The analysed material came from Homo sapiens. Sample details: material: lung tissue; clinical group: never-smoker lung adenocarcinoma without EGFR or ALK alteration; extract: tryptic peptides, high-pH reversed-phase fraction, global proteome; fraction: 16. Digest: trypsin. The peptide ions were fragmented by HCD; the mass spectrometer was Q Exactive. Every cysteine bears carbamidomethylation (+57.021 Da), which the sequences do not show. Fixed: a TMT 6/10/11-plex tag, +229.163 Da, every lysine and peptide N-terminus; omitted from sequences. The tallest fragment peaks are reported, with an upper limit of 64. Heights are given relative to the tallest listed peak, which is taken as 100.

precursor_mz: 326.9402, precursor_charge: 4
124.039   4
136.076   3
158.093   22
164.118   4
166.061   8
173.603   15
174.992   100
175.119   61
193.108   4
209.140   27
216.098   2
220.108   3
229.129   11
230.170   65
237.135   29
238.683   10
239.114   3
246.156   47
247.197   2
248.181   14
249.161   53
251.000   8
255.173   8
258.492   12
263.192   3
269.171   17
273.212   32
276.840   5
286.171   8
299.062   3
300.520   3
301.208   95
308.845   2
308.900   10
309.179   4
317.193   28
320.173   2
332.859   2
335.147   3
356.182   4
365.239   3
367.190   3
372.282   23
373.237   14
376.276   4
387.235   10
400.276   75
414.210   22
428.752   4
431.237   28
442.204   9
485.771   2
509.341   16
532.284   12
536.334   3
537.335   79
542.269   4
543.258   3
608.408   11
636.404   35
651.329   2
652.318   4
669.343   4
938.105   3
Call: AVHVHTNAAR
Conf.: very strong, 99%
Alternative assignments: none
PTMs: only the fixed ones
Molecular formula: C53[13C]4H94N19[15N]O15
Calculated mass: 1303.7312 Da
Error: +0.4 ppm
Bonds covered: 9 of 9
Source protein: Protein phosphatase 1F (PPM1F, P49593)
Location: 210-219
Measured neutral mass: 1303.732 Da
Termini: one end was not made by the enzyme
Residues whose order the peaks leave open: none
Peak assignments:
mz,ion
175.119,y1
246.156,y2
317.193,y3
431.237,y4
532.284,y5
669.343,y6
301.208,b1
400.276,b2
537.335,b3
269.171,b3²⁺
636.404,b4
387.235,b5²⁺
258.492,b5³⁺
158.093,y1-NH3
229.129,y2-NH3
414.210,y4-NH3
651.329,y6-H2O
652.318,y6-NH3
428.752,b6-H2O²⁺
485.771,b7-H2O²⁺
273.212,a1
372.282,a2
509.341,a3
608.408,a4
209.140,int. VH-CO
216.098,int. TN
237.135,int. VH
239.114,int. HT
230.170,tag ion